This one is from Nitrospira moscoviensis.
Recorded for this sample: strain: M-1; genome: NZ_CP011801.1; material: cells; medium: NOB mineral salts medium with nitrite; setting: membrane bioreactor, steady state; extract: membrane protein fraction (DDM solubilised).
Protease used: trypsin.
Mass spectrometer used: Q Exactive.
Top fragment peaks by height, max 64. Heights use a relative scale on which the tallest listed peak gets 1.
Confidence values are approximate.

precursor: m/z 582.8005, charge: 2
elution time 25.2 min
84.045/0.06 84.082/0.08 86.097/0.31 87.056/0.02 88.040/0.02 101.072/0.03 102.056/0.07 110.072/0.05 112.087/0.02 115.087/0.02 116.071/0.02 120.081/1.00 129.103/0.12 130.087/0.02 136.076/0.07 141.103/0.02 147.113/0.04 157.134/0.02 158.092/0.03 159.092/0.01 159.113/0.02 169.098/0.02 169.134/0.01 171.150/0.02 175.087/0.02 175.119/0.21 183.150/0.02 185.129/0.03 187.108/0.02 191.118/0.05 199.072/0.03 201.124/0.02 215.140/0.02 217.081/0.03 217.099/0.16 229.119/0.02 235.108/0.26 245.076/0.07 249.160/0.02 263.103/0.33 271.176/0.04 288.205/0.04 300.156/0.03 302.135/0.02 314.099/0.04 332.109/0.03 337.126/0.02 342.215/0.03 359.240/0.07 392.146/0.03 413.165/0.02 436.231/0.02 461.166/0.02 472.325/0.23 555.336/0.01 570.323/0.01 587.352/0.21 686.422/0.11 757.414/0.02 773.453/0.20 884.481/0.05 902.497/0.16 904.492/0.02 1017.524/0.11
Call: FDESVDLALR
Posterior probability: 99%
Alternative assignments: none found
PTMs: none
Chemical formula: C51H81N13O18
Calculated mass: 1163.5823 Da
Intensity explained: 81%
Bonds covered: 9 of 9
From protein: Large ribosomal subunit protein uL1 (rplA, A0A0K2G9K8)
Taxon: Nitrospira moscoviensis
Observed mass: 1163.586 Da
Matched peaks: immonium E-H2O = 84.05; immonium L/I = 86.10; immonium D = 88.04; immonium E = 102.06; immonium R-NH3 = 112.09; immonium F = 120.08; int. LA-CO = 157.13; y1-NH3 = 158.09; int. SV-CO = 159.11; int. SV-H2O = 169.10; y1 = 175.12; int. LA = 185.13; int. SV = 187.11; int. ES-H2O = 199.07; int. DL-CO = 201.12; int. ES = 217.08; int. DL = 229.12; a2 = 235.11; int. DE = 245.08; b2 = 263.10; y2-NH3 = 271.18; y2 = 288.21; int. DLA = 300.16; int. SVD = 302.14; int. DES-H2O = 314.10; int. DES = 332.11; y3-NH3 = 342.22; y3 = 359.24; b3 = 392.15; b4-H2O = 461.17; y4 = 472.33; y5-NH3 = 570.32; y5 = 587.35; y6 = 686.42; y7 = 773.45; y8-H2O = 884.48; y8 = 902.50; y9 = 1017.52